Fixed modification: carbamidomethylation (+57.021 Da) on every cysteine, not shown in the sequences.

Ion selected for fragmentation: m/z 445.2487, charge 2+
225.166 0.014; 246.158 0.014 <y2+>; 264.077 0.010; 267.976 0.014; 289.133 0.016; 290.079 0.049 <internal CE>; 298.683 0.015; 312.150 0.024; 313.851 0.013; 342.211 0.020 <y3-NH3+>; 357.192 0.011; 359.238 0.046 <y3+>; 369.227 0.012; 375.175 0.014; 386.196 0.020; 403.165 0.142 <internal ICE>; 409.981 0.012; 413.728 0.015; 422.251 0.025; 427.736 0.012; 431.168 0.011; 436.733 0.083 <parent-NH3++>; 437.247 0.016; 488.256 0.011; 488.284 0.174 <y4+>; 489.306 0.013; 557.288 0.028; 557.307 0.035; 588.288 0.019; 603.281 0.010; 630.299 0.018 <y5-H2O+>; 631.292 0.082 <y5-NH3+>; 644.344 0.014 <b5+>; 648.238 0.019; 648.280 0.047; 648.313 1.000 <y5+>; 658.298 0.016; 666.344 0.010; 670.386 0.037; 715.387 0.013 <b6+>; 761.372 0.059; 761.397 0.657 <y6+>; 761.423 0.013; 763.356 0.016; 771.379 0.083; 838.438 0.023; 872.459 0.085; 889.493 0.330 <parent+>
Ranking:
- KICEIAR (99%)
Modified residues: only the fixed ones | Theoretical neutral mass: 888.4851 Da | Precursor mass error: -2.6 ppm | Backbone bonds with an ion: 6 of 6 | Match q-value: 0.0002

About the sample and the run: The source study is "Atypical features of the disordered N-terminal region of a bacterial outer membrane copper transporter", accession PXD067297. Origin (species): Caulobacter vibrioides NA1000. Recorded for this sample: strain: NA1000; medium: PYE. Protein digestion was performed with trypsin. The measurements were made on timsTOF Pro.